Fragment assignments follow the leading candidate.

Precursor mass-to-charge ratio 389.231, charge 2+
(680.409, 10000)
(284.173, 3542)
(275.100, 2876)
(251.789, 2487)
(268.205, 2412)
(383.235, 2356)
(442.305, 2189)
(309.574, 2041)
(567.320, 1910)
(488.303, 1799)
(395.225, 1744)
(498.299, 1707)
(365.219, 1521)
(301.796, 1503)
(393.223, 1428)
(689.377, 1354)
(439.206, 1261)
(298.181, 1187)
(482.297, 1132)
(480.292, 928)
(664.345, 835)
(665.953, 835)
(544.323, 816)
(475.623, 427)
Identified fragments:
284.173,y2
383.235,y3
480.292,y4
567.320,y5
680.409,y6
298.181,b3
395.225,b4
Proposed sequence: PLSPVHK [98%]
Calculated monoisotopic mass: 776.4545 Da; Intensity explained: 45%; Cleavages seen: 5 of 6; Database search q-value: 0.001; Taxon: Bos taurus; Neutral mass: 776.447 Da; Cleavage: one end was not made by the enzyme; Stretches of unproven order: H6-K7

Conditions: This one is from Bos taurus. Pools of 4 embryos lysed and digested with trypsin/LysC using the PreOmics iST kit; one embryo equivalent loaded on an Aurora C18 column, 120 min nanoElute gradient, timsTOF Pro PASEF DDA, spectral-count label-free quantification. Sample details: material: pool of 4 embryos; time: 8-12 cell stage. Digest: trypsin. The measurements were made on timsTOF.